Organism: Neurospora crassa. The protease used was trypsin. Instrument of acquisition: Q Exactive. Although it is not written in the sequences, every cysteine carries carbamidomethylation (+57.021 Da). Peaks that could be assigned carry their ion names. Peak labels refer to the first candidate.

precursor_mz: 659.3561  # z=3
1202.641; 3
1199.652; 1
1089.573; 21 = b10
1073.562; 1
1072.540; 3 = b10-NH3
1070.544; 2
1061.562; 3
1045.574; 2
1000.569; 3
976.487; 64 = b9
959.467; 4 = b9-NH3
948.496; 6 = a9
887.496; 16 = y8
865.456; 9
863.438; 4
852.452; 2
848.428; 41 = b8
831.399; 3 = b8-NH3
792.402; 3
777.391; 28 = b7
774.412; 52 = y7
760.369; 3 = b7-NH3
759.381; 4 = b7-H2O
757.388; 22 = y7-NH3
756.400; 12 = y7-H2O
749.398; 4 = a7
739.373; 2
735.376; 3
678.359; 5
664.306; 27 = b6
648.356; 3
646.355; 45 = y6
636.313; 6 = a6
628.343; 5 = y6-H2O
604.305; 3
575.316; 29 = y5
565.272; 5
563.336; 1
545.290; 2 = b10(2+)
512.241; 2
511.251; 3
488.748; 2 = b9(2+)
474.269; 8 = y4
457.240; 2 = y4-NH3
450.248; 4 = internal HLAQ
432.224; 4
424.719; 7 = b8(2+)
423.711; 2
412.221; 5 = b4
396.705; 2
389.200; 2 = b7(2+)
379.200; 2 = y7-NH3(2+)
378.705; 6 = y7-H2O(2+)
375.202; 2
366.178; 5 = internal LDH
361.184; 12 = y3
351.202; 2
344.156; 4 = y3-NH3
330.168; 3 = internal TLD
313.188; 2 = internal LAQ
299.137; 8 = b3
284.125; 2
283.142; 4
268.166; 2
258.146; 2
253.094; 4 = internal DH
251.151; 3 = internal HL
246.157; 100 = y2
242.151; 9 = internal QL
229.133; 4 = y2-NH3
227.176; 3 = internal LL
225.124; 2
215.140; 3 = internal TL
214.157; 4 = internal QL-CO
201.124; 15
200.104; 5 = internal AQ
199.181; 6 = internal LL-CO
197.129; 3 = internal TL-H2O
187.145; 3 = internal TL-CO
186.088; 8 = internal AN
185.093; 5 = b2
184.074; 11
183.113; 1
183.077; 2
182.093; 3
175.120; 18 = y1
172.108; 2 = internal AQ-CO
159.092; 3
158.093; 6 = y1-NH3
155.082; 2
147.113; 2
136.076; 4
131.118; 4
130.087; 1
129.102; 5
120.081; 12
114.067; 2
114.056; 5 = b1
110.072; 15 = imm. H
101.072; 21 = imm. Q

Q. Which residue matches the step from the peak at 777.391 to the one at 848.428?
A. gap=71.037; residue=alanine (A); residue mass=71.037

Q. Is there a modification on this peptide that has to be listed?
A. Yes. Reportable: acetylation on the N-terminus.

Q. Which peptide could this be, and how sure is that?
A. [+42.0106]-AANLDHLAQLLQATLDAR, 0.99

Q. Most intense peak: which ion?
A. The ion y2 accounts for m/z 246.157: the last 2 residues (AR), charge 1+.